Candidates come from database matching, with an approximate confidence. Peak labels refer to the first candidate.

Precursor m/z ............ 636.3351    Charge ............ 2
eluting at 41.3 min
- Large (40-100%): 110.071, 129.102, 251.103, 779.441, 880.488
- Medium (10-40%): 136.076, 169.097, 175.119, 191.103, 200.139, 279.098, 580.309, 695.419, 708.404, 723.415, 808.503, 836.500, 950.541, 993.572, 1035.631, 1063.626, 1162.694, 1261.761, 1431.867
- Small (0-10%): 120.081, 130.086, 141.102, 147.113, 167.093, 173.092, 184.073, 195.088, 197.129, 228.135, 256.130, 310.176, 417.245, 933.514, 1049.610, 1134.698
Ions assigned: {"175.119": "y1 +R", "417.245": "y3 +IE", "580.309": "y4 +Y", "708.404": "y5 +K", "779.441": "y6 +A", "880.488": "y7 +T", "993.572": "y8 +I", "279.098": "b2 +DY", "251.103": "a2", "173.092": "int. TA", "200.139": "int. AK", "136.076": "imm Y"}
Plausible peptides: {"DYITAKYIER": 0.99}
Mass error: -0.1 ppm
Share of listed intensity explained: 48%
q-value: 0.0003
Source protein: Arf-GAP with SH3 domain, ANK repeat and PH domain-containing protein 2 (ASAP2, O43150)
Residues: 524-533
Taxon: Homo sapiens

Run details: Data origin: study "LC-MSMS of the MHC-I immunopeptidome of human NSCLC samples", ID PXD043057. Sample organism: Homo sapiens. Frozen tumor tissue homogenized in CHAPS lysis buffer; MHC I complexes immunoprecipitated with W6/32 antibody beads, acid-eluted, peptides desalted on C18 stage tips; label-free nanoLC-MS/MS (C18, positive mode) on Q Exactive HF or Orbitrap Exploris 480. Conditions of this sample: material: lung tumor tissue; clinical group: non-small cell lung carcinoma; extract: MHC class I immunoprecipitation (W6/32), eluted peptides. No digest: the peptides were measured without adding a protease.